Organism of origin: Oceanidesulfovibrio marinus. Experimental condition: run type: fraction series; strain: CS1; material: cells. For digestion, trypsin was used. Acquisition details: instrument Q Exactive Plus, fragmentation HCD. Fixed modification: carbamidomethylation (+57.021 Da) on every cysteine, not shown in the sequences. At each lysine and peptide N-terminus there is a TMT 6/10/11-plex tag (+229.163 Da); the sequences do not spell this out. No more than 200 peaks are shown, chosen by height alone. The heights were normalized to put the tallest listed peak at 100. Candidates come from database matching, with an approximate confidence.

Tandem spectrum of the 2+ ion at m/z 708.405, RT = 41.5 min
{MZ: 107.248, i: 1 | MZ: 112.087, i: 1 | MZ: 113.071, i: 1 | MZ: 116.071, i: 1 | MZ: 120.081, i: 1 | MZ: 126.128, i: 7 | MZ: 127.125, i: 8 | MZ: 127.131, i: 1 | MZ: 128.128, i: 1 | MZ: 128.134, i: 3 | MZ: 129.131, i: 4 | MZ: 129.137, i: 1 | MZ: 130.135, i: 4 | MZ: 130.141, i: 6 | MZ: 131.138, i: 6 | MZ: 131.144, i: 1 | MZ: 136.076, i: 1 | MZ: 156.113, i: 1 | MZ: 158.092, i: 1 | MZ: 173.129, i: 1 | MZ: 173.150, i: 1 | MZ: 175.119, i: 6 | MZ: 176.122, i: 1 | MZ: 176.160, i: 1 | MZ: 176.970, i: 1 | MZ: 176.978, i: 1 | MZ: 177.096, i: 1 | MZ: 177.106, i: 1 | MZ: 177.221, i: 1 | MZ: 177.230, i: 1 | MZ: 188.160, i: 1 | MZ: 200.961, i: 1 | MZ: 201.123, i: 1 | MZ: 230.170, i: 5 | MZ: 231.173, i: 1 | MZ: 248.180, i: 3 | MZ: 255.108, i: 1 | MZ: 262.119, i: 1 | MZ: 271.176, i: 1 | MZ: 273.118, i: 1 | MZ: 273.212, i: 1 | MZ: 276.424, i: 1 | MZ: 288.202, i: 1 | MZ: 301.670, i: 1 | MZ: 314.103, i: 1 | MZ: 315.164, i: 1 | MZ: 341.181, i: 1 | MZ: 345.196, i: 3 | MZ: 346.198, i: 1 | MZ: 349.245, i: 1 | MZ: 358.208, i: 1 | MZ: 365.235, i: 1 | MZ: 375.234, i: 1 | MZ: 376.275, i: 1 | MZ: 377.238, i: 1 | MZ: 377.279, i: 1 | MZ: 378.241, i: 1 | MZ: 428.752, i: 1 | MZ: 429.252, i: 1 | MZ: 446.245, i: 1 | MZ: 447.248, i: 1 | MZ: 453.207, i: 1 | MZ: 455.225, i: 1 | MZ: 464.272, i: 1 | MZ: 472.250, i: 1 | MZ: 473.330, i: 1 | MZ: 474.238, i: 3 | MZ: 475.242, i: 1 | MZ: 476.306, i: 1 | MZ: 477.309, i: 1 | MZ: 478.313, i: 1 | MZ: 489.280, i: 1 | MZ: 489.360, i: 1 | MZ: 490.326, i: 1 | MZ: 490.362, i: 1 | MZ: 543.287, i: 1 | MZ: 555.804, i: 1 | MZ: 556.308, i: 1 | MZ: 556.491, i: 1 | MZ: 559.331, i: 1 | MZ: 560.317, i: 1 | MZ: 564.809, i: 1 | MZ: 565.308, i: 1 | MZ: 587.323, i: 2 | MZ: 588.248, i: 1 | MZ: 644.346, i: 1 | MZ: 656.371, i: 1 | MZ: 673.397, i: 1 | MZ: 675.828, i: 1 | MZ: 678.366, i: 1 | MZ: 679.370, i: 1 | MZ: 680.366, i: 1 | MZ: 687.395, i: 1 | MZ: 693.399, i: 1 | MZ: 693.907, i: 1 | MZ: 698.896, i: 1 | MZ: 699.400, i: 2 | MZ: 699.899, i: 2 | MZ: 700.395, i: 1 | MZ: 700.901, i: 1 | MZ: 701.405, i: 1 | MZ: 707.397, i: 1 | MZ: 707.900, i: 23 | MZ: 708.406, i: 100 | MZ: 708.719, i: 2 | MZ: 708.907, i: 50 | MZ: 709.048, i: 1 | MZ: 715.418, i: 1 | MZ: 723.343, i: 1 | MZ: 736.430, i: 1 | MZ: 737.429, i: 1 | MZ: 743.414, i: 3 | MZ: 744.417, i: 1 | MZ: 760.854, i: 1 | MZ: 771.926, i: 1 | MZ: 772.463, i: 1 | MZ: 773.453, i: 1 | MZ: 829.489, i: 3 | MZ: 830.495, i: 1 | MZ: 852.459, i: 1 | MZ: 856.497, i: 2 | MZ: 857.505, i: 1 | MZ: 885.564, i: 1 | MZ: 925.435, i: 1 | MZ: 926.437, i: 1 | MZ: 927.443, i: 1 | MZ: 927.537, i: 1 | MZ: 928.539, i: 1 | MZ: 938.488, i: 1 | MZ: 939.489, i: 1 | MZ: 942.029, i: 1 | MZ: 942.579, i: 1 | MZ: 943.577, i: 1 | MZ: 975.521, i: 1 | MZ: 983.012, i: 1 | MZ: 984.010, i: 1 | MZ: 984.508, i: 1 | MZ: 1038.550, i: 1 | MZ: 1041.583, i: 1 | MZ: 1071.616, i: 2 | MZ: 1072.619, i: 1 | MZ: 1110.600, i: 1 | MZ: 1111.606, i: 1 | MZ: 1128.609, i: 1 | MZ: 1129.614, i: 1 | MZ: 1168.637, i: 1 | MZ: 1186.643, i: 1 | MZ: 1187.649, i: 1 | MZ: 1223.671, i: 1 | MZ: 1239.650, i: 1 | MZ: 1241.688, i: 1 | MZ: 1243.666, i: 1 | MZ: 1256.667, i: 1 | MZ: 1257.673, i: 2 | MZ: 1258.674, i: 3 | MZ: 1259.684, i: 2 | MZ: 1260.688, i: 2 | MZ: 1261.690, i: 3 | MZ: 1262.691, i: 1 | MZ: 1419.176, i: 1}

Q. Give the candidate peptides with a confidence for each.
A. DEIGVLANSLR (99%)

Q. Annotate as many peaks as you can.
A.
112.087,immonium R-NH3
126.128,reporter ion
127.125,reporter ion
127.131,reporter ion
128.128,reporter ion
128.134,reporter ion
129.131,reporter ion
129.137,reporter ion
130.135,reporter ion
130.141,reporter ion
131.138,reporter ion
131.144,reporter ion
158.092,y1-NH3
173.129,internal SL-CO
175.119,y1
176.122,y1 isotope
201.123,internal SL
230.170,tag ion
231.173,tag ion isotope
255.108,internal ANS-H2O
271.176,y2-NH3
273.118,internal ANS
288.202,y2
315.164,internal NSL
345.196,b1
346.198,b1 isotope
358.208,y3-NH3
375.234,y3
446.245,a2
447.248,a2 isotope
472.250,y4-NH3
474.238,b2
475.242,b2 isotope
489.280,y4
543.287,y5-NH3
559.331,a3
560.317,y5
587.323,b3
644.346,b4
656.371,y6-NH3
673.397,y6
699.400,p-H2O++
699.899,p-H2O++ isotope
700.395,p-H2O++ 2nd isotope
700.901,p-H2O++ 3rd isotope
708.406,p++
708.907,p++ isotope
715.418,a5
743.414,b5
744.417,b5 isotope
772.463,y7
829.489,y8
830.495,y8 isotope
856.497,b6
857.505,b6 isotope
927.537,b7
928.539,b7 isotope
942.579,y9
943.577,y9 isotope
1041.583,b8
1071.616,y10
1072.619,y10 isotope
1110.600,b9-H2O
1111.606,b9-H2O isotope
1128.609,b9
1129.614,b9 isotope
1223.671,b10-H2O
1241.688,b10

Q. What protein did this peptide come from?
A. HAMP domain-containing protein (E8L03_17095, A0ABX6NIQ4), residues 410 to 420 (not unique: other genes encoding it, 1).

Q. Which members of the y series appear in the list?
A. y1, y2, y3, y4, y5, y6, y7, y8, y9 and y10.

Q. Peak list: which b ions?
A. b1, b2, b3, b4, b5, b6, b7, b8, b9 and b10.

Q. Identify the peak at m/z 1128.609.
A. Peak m/z 1128.609 -> b9: the first 9 residues (DEIGVLANS), charge 1+.